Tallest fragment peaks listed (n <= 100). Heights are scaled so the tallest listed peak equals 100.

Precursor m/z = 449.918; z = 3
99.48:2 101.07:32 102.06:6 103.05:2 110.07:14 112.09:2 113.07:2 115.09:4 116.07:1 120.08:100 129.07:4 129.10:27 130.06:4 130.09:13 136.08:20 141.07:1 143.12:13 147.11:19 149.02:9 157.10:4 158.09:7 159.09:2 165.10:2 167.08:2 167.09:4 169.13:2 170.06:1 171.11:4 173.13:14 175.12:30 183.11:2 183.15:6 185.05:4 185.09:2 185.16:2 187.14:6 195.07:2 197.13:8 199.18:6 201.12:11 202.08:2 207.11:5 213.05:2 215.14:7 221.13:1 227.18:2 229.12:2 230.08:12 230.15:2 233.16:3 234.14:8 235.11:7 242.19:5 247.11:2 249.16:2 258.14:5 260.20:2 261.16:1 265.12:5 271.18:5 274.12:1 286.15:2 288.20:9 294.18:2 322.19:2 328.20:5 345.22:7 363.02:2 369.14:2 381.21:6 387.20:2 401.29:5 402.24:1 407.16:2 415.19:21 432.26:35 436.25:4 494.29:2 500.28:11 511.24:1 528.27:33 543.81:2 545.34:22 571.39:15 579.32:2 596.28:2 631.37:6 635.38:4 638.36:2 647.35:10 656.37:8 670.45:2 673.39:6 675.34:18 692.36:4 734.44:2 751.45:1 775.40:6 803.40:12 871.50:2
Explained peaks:
120.08	immonium F
432.26	y4
528.27	b4
101.07	immonium Q
175.12	y1
545.34	y5
415.19	b3
675.34	b5
173.13	int. IS-CO
143.12	int. GL-CO
803.40	b6
500.28	a4
201.12	int. IS
647.35	a5
288.20	y2
656.37	y6-NH3
345.22	y3
158.09	y1-NH3
775.40	a6
102.06	immonium E
673.39	y6
328.20	y3-NH3
258.14	int. ISG
271.18	y2-NH3
171.11	int. GL
233.16	int. LF-CO
112.09	immonium R-NH3
387.20	a3
286.15	b2
183.11	int. IS-H2O
261.16	int. LF
Sequence: REELFQISGLR
Probability correct: 0.99
Formula: C59H98N18O18; Monoisotopic mass: 1346.7306 Da; Bond coverage: 9 of 10; Source protein: Saccharopine dehydrogenase NADP binding domain-containing protein (PHATRDRAFT_41409, B7GE54); Protein positions: 772-782; Organism: Phaeodactylum tricornutum; Measured neutral mass: 1346.732 Da; Order taken from the database: R1-E2

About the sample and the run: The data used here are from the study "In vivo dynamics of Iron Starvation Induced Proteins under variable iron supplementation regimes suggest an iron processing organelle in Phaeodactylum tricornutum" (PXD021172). The sample under study is from Phaeodactylum tricornutum. Enzyme: trypsin. MS used: Q Exactive Plus.